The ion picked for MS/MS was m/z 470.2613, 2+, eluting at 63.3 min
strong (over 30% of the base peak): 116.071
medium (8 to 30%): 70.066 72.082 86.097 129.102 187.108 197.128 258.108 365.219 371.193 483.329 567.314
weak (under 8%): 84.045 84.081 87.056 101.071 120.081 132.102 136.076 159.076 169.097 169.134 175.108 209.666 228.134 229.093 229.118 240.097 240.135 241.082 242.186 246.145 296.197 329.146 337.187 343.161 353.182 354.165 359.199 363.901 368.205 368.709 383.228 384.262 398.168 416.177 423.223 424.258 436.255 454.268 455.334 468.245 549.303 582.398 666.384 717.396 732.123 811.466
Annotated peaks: y1 116.071 | y2 187.108 | b2 258.108 | b3 371.193 | b4 468.245 | b5 567.314 | b6 666.384 | y2-H2O 169.097 | y5-H2O 454.268 | b2-H2O 240.097 | b2-NH3 241.082 | b3-H2O 353.182 | b3-NH3 354.165 | b5-H2O 549.303 | a1 101.071 | internal SA 159.076 | internal PV-CO 169.134 | internal PV 197.128 | internal PVV 296.197 | internal PVVS 383.228 | imm P 70.066 | imm V 72.082 | imm E-H2O 84.045 | imm L/I 86.097
Likeliest peptide: QEIPVVSAP
Probability: 0.99
Modified residues: none
Calculated monoisotopic mass: 938.5073 Da
Mass error: +0.8 ppm
Share of listed intensity explained: 74%
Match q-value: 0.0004
Source protein: Homocysteine-responsive endoplasmic reticulum-resident ubiquitin-like domain member 1 protein (HERPUD1, Q15011)
Residues: 202-210
Taxon: Homo sapiens
Measured neutral mass: 938.508 Da

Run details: Species of origin: Homo sapiens. Experimental condition: material: ovarian tumor tissue; clinical group: high-grade serous ovarian carcinoma; extract: MHC class I immunoprecipitated peptides (W6/32). No protease digestion was performed before the peptides were measured. The spectra were recorded on Q Exactive HF.